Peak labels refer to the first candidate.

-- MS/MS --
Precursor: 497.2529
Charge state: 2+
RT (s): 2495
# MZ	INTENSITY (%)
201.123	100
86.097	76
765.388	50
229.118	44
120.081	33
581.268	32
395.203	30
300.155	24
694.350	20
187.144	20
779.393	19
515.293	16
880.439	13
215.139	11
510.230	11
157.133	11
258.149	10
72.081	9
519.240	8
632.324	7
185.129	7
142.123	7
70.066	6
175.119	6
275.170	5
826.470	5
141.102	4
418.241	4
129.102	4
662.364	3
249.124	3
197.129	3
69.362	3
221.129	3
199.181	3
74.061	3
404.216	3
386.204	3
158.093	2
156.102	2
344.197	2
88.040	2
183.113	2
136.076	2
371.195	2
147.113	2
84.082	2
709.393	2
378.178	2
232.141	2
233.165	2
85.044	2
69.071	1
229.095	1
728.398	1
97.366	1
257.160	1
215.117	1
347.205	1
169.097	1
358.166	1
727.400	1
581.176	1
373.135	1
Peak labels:
175.12 y_1
232.14 y_2
395.20 y_3
510.23 y_4
581.27 y_5
694.35 y_6
765.39 y_7
229.12 b_2
300.16 b_3
158.09 y_1-NH3
378.18 y_3-NH3
88.04 a_1
201.12 a_2
157.13 internal IA-CO
185.13 internal IA
371.20 internal ALAD
86.10 Imm-L/I
136.08 Imm-Y
Candidate: DIALADYGR
Estimated probability: 99%
Modifications: none | Chemical formula: C43H68N12O15 | Calculated mass: 992.4927 Da | Explained intensity: 64% | Cleavages seen: 7 of 8 | Protein: Adenosylhomocysteinase (ahcY, A1B5H5) | Taxon: Paracoccus denitrificans
Likely interfering peptide: KPLAESTVFPAATR (3+, m/z 496.61): y_3 347.21, y_4 418.24, y_5 515.29, y_6 662.36, b_7 727.40, b_8 826.47

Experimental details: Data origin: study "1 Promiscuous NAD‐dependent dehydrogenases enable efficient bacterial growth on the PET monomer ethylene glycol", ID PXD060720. The specimen is from Paracoccus denitrificans SD1. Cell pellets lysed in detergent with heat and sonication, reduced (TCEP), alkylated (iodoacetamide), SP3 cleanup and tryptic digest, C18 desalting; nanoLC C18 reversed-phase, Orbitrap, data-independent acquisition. Sample details: material: cells. Protease: trypsin. Instrument: Orbitrap Exploris 480; fragmentation: HCD.